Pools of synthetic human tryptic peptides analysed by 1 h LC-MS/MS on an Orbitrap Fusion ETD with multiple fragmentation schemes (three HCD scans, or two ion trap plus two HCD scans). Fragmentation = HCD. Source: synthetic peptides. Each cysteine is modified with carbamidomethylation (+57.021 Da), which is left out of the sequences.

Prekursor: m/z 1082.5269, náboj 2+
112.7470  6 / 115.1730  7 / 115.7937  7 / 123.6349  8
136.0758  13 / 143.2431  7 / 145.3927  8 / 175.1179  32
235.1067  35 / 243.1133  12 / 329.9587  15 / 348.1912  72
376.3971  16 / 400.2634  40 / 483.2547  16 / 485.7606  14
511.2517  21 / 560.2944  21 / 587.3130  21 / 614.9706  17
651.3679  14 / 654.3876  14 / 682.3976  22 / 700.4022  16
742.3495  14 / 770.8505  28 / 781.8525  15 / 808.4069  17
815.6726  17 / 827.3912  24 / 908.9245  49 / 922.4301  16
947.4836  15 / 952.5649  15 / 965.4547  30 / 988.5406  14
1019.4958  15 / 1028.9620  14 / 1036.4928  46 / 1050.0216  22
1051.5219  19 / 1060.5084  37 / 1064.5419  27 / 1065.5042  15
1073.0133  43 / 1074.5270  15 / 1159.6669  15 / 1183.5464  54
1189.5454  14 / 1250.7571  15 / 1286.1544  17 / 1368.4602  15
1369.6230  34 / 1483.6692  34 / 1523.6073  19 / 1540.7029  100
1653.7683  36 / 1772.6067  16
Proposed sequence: SFLYLGNWFNNTFCPKR (secure)
Modifications: only the fixed ones
Chemical formula: C102H142N26O25S
Theoretical neutral mass: 2163.0360 Da
Precursor error: +1.5 ppm
Matched intensity: 54%
Neutral mass: 2163.039 Da
Fragment matches: immonium Y at 136.0758; y1 at 175.1179; b2 at 235.1067; b3 at 348.1912; y3 at 400.2634; a4 at 483.2547; b4 at 511.2517; y4 at 560.2944; y11(2+) at 742.3495; y12(2+) at 770.8505; y6 at 808.4069; y13(2+) at 827.3912; y14(2+) at 908.9245; y15(2+) at 965.4547; y8 at 1036.4928; y9 at 1183.5464; y10 at 1369.6230; y11 at 1483.6692; y12 at 1540.7029; y13 at 1653.7683